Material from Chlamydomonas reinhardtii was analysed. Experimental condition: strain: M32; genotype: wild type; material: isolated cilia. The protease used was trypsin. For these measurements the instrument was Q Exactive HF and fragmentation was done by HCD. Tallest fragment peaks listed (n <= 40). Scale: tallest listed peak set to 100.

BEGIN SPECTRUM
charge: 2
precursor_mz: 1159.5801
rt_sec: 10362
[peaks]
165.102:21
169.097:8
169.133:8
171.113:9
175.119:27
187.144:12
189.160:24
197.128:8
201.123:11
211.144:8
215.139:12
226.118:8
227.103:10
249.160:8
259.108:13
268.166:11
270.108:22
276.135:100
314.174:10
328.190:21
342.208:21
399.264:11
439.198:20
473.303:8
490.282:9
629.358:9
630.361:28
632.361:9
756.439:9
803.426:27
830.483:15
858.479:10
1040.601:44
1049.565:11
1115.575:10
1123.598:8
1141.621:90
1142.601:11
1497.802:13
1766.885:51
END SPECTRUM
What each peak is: 175.119 [y1 +R], 803.426 [y7], 1049.565 [y9 +FV], 1497.802 [y13], 1766.885 [y16 +PGD], 276.135 [b2 +FQ], 439.198 [b3 +Y], 259.108 [b2-NH3], 268.166 [internal-IPG], 270.108 [internal-PGD]
Top hit: FQYIPGDFTSLFVPTVETTR (0.90)
Calculated monoisotopic mass: 2317.1630 Da
Precursor mass error: -7.5 ppm
Intensity explained: 39%
Bond coverage: 7 of 19
Observed mass: 2317.146 Da